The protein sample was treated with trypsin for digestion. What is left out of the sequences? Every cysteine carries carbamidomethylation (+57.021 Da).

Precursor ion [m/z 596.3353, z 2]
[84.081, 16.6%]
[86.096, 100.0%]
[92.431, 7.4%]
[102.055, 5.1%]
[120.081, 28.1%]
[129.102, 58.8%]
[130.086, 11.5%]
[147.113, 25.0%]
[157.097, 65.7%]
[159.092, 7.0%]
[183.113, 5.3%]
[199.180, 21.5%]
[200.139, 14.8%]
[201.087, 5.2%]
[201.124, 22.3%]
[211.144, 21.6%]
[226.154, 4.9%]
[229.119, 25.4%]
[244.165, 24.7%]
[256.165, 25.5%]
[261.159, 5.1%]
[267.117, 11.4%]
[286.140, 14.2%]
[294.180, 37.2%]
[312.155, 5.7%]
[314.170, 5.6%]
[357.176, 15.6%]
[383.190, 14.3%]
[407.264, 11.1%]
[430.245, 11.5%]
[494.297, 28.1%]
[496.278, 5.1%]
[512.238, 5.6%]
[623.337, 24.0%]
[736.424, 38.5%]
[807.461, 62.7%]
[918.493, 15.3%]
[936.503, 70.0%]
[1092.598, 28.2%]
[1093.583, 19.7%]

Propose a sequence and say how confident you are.
1) VGVEALESLFK (almost certain)

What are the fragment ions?
86.096 = immonium L/I, 936.503 = y8, 157.097 = b2, 807.461 = y7, 129.102 = a2, 736.424 = y6, 294.180 = y2, 1092.598 = y10, 120.081 = immonium F, 494.297 = y4, 256.165 = b3, 229.119 = internal VE, 147.113 = y1, 623.337 = y5, 201.124 = internal SL, 84.081 = immonium K-NH3, 357.176 = internal GVEA, 918.493 = y8-H2O, 286.140 = internal GVE, 130.086 = y1-NH3, 407.264 = y3, 314.170 = internal EAL, 183.113 = internal SL-H2O, 201.087 = internal EA, 261.159 = internal LF, 102.055 = immonium E

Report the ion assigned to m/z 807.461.
That's y7 at m/z 807.461, in other words the last 7 residues (ALESLFK), charge 1+.

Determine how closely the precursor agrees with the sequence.
The error is +1.1 ppm, given a calculated m/z of 596.3346.